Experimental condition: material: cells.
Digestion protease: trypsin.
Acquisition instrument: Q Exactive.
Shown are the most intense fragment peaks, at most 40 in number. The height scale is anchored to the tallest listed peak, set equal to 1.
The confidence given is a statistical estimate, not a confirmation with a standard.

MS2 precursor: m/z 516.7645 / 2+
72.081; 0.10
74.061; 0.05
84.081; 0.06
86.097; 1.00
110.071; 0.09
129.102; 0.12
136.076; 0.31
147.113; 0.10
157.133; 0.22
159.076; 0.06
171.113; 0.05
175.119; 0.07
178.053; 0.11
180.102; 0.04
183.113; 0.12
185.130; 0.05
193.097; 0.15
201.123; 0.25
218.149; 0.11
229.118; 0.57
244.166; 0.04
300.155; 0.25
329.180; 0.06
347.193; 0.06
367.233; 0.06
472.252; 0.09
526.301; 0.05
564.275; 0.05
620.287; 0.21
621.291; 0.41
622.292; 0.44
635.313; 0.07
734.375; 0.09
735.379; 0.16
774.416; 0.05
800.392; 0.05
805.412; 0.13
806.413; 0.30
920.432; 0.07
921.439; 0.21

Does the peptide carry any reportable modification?
Negative.

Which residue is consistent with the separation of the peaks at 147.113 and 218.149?
gap=71.036; residue=alanine (A); residue mass=71.037

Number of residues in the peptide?
10 residues long.

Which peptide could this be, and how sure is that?
LDAIGTDEAK
Probability: 0.99

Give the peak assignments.
147.113 y1+; 218.149 y2+; 347.193 y3+; 620.287 y6+; 229.118 b2+; 300.155 b3+; 129.102 y1-H2O+; 329.180 y3-H2O+; 201.123 a2+; 157.133 internal-AI-CO; 159.076 internal-GT; 171.113 internal-IG; 185.130 internal-AI; 74.061 imm(T); 84.081 imm(K-NH3); 86.097 imm(L/I)

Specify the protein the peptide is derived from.
Transaldolase (tal, A0A9R0NVB3), residues 216 to 225.

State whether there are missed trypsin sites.
Missed sites: 0.